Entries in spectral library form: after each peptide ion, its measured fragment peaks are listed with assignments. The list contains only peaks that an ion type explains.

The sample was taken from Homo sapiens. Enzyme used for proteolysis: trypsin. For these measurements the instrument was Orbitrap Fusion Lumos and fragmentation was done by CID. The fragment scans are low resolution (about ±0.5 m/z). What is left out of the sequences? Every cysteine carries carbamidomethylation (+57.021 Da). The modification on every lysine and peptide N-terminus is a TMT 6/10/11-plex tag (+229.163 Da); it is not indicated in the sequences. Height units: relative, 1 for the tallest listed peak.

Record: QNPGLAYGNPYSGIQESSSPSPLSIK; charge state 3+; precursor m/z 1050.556
376.35 (0.148) <y1>
472.37 (0.153) <b2>
486.05 (0.105) <y7++>
489.41 (0.067) <y2>
576.48 (0.130) <y3>
577.42 (0.043) <y3 13C>
739.53 (0.176) <b5>
740.46 (0.065) <b5 13C>
745.28 (0.074) <y12++>
786.64 (0.219) <y5>
787.67 (0.076) <y5 13C>
810.54 (0.253) <b6>
811.49 (0.097) <b6 13C>
873.82 (0.121) <y15++>
960.02 (0.125) <b16++>
970.74 (1.000) <y7>
971.71 (0.481) <y7 13C>
973.61 (0.213) <b7>
974.62 (0.109) <b7 13C>
1003.95 (0.365) <y17++ or b17++>
1030.64 (0.060) <b8>
1057.76 (0.109) <y8>
1058.77 (0.083) <y8 13C>
1089.40 (0.077) <y19++>
1144.72 (0.606) <b9 or y9>
1231.82 (0.130) <y10>
1232.78 (0.076) <y10 13C>
1288.08 (0.108) <b23++>
1340.17 (0.125) <y24++>
1360.89 (0.061) <y11>
1361.79 (0.040) <y11 13C>
1404.85 (0.129) <b11>
1405.81 (0.102) <b11 13C>
1488.90 (0.059) <y12>
1489.89 (0.065) <y12 13C>
1491.86 (0.072) <b12>
1492.82 (0.070) <b12 13C>
1661.92 (0.165) <b14>
1662.93 (0.185) <b14 13C>
Match probability: 99%

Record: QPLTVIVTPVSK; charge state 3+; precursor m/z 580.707
330.47 (0.306) <y4++>
376.31 (0.134) <y1>
377.29 (0.029) <y1 13C>
380.97 (0.141) <y5++>
441.54 (0.202) <b6++>
463.35 (0.140) <y2>
464.31 (0.044) <y2 13C>
491.15 (0.542) <b7++>
541.72 (1.000) <b8++>
562.45 (0.049) <y3>
575.12 (0.171) <precursor-H2O+++>
659.43 (0.458) <y4>
760.52 (0.096) <y5>
768.57 (0.030) <b5>
859.53 (0.020) <y6>
881.58 (0.035) <b6>
980.67 (0.047) <b7>
1081.64 (0.075) <b8>
Match probability: 99%

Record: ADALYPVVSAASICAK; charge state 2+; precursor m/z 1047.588
376.31 (0.051) <y1>
416.32 (0.394) <b2>
417.30 (0.087) <b2 13C>
487.37 (0.322) <b3>
488.36 (0.092) <b3 13C>
572.43 (0.103) <a4>
600.41 (0.699) <b4>
601.40 (0.262) <b4 13C>
607.44 (0.212) <y3>
608.42 (0.086) <y3 13C>
720.59 (0.072) <y4>
735.53 (0.193) <a5>
763.50 (0.993) <b5>
807.56 (0.167) <y5>
808.65 (0.093) <y5 13C>
878.64 (0.123) <y6>
879.57 (0.089) <y6 13C>
949.60 (0.095) <y7>
959.63 (0.136) <b7>
1036.66 (0.177) <y8>
1037.68 (0.142) <y8 13C>
1058.67 (0.064) <b8>
1135.71 (0.128) <y9>
1199.77 (0.057) <b10-NH3>
1287.82 (0.056) <b11>
1314.82 (0.056) <y11-NH3>
1331.90 (1.000) <y11>
1470.88 (0.092) <b13-NH3>
1494.90 (0.198) <y12>
1678.98 (0.061) <y14>
Match probability: 99%

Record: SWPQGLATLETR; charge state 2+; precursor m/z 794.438
276.18 (0.130) <y2>
289.20 (0.036) <a1>
317.22 (0.163) <b1>
475.31 (0.165) <a2>
485.31 (0.077) <b2-H2O>
503.38 (0.312) <b2>
619.40 (0.053) <y5>
636.52 (0.020) <y11++>
690.41 (0.077) <y6>
728.41 (0.084) <b4>
803.58 (0.023) <y7>
860.51 (0.098) <y8>
870.64 (0.024) <a6>
898.56 (0.096) <b6>
969.62 (0.093) <b7>
988.64 (0.030) <y9>
1052.64 (0.026) <b8-H2O>
1067.72 (0.026) <y10-H2O>
1070.63 (0.075) <b8>
1085.79 (1.000) <y10>
1165.73 (0.031) <b9-H2O>
1183.75 (0.057) <b9>
1271.74 (0.177) <y11>
1312.80 (0.336) <b10>
1413.81 (0.048) <b11>
Match probability: 99%

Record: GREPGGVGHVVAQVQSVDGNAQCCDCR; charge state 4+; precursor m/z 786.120
335.25 (0.089) <y2>
450.27 (0.082) <y3>
492.18 (0.306) <b13+++>
525.20 (0.319) <b14+++>
539.05 (0.115) <b9++>
567.92 (0.548) <b15+++>
588.51 (0.142) <b10++>
596.89 (0.260) <b16+++>
610.30 (0.147) <y4>
628.45 (0.083) <y10++>
629.94 (0.065) <b17+++>
638.14 (0.206) <b11++>
668.34 (0.621) <b18+++>
673.56 (0.189) <b12++>
687.33 (0.172) <b19+++>
721.57 (0.095) <y12++>
725.39 (0.472) <b20+++>
737.47 (0.284) <b13++>
749.07 (1.000) <b21+++>
770.32 (0.334) <y5>
771.31 (0.117) <y5 13C>
845.12 (0.264) <b23+++>
851.32 (0.273) <b15++>
885.78 (0.056) <b16-H2O++>
898.41 (0.383) <y6>
899.37 (0.126) <y6 13C>
935.31 (0.060) <b17-H2O++>
936.81 (0.180) <b25+++>
944.39 (0.156) <b17++>
969.48 (0.159) <y7>
970.44 (0.054) <y7 13C>
990.17 (0.139) <b26+++>
1001.93 (0.223) <b18++>
1030.31 (0.076) <b19++>
1083.51 (0.057) <y8>
1087.45 (0.085) <b20++>
1140.51 (0.146) <y9>
1141.49 (0.082) <y9 13C>
1187.01 (0.059) <b22++>
1238.47 (0.073) <y10-NH3>
1255.52 (0.222) <y10>
1256.49 (0.130) <y10 13C>
Match probability: 99%